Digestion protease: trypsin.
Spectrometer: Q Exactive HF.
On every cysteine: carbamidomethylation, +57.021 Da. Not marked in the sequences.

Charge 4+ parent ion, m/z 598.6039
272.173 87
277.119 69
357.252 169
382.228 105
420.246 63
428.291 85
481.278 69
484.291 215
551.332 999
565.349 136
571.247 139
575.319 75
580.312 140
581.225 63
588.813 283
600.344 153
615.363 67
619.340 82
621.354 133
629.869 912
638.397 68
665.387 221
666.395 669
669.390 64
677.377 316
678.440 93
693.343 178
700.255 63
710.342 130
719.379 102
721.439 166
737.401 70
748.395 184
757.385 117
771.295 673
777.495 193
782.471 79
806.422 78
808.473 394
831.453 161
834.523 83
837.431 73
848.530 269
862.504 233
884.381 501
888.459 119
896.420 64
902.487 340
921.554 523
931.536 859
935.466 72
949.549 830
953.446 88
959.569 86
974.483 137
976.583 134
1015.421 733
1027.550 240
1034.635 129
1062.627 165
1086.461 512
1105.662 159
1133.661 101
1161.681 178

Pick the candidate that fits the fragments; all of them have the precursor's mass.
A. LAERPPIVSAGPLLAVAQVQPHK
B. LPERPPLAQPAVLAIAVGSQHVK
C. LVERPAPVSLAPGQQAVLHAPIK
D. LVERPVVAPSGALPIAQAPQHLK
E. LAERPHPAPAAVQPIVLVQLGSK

The answer is C. b and y ions that find a matching peak: 0 for A, 0 for B, 17 for C, 0 for D and 0 for E.

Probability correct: 0.99
Peaks accounted for:
| m/z | ion |
|---|---|
| 357.252 | y3 |
| 428.291 | y4 |
| 565.349 | y5 |
| 678.440 | y6 |
| 777.495 | y7 |
| 848.530 | y8 |
| 976.583 | y9 |
| 1161.681 | y11 |
| 629.869 | y12 2+ |
| 420.246 | y12 3+ |
| 665.387 | y13 2+ |
| 666.395 | b6 |
| 382.228 | b7 2+ |
| 862.504 | b8 |
| 949.549 | b9 |
| 1062.627 | b10 |
| 1133.661 | b11 |
| 959.569 | y9-NH3 |
| 621.354 | y12-NH3 2+ |
| 481.278 | b4-NH3 |
| 931.536 | b9-H2O |
| 638.397 | a6 |
| 834.523 | a8 |
| 921.554 | a9 |
| 1034.635 | a10 |